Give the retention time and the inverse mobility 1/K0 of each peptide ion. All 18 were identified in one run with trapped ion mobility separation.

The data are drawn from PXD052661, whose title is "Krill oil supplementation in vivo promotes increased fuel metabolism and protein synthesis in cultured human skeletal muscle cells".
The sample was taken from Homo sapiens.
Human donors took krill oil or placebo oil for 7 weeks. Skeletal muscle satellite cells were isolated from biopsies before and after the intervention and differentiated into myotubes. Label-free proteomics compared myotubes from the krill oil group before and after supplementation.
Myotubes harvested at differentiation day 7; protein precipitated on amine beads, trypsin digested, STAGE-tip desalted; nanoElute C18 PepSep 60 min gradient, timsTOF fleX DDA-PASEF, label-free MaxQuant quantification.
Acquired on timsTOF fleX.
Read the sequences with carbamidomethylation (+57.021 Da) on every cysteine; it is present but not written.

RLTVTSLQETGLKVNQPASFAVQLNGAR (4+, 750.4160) RT 35.2 min; 1/K0 = 0.919
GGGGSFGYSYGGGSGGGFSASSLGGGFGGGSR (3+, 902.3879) RT 34.7 min; 1/K0 = 1.029
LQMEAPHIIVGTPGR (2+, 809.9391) RT 28.5 min; 1/K0 = 0.989
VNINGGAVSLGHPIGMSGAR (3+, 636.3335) RT 26.1 min; 1/K0 = 0.861
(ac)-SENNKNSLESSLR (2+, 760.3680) RT 15.4 min; 1/K0 = 0.908
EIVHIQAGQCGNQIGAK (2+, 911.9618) RT 17.6 min; 1/K0 = 0.998
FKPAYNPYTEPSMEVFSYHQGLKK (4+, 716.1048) RT 28.6 min; 1/K0 = 0.894
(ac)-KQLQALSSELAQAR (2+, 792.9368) RT 33.4 min; 1/K0 = 0.944
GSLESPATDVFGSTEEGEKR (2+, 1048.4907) RT 24.5 min; 1/K0 = 1.117
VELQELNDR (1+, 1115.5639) RT 17.9 min; 1/K0 = 1.274
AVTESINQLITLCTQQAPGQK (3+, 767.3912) RT 39.2 min; 1/K0 = 0.913
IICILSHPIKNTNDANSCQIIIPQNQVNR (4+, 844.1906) RT 31.1 min; 1/K0 = 0.938
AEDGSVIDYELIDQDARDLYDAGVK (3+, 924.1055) RT 46.6 min; 1/K0 = 0.918
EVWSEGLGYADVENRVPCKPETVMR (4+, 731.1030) RT 31.9 min; 1/K0 = 0.871
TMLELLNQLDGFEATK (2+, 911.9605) RT 54.6 min; 1/K0 = 1.015
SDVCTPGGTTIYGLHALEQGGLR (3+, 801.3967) RT 34.8 min; 1/K0 = 0.868
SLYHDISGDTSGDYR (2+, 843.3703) RT 17.6 min; 1/K0 = 0.955
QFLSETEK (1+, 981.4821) RT 13.1 min; 1/K0 = 1.261